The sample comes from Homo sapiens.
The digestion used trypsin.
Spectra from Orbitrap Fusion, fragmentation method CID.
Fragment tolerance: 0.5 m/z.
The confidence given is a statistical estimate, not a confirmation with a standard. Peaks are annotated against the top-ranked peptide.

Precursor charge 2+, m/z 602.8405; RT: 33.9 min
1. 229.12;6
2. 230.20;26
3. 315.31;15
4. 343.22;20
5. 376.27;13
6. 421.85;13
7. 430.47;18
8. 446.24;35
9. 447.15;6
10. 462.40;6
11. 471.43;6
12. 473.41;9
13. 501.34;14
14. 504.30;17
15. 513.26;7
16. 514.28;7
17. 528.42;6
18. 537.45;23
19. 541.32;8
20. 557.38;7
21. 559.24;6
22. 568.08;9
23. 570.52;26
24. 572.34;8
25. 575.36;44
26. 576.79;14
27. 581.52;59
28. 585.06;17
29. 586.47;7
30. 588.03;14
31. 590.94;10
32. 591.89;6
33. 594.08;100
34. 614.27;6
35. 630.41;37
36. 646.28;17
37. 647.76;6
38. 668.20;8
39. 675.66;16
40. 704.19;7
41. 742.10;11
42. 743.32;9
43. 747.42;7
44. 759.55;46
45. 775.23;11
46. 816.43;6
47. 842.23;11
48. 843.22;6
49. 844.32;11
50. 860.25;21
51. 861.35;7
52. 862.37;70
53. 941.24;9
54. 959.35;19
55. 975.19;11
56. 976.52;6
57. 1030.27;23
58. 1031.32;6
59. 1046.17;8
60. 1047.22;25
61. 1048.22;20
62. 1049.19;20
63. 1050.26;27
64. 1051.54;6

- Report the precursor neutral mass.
  In daltons, 1203.666, from (m/z − 1.00728) × 2.

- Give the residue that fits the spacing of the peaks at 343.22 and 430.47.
  Spacing 87.25 -> serine (S), residue mass 87.03.

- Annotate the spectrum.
  446.24 = y4, 575.36 = y5 +E, 704.19 = y6 +E, 775.23 = y7 +A, 862.37 = y8 +S, 343.22 = b1 +(+229.16)-I, 430.47 = b2 +S, 501.34 = b3 +A, 630.41 = b4 +E, 759.55 = b5 +E, 860.25 = b6 +T, 959.35 = b7 +V, 229.12 = y2-17, 557.38 = y5-18, 844.32 = y8-18, 315.31 = a1, 473.41 = a3, 594.08 = prec-18^2+, 447.15 = y4 M+1, 861.35 = b6 M+1

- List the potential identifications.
  - (+229.16)-ISAEETVAR - 0.99

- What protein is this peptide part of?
  Proline-rich protein 36 (PRR36, Q9H6K5), residues 136 to 144.

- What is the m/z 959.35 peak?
  The peak at m/z 959.35 is b7: the first 7 residues (ISAEETV), charge 1+.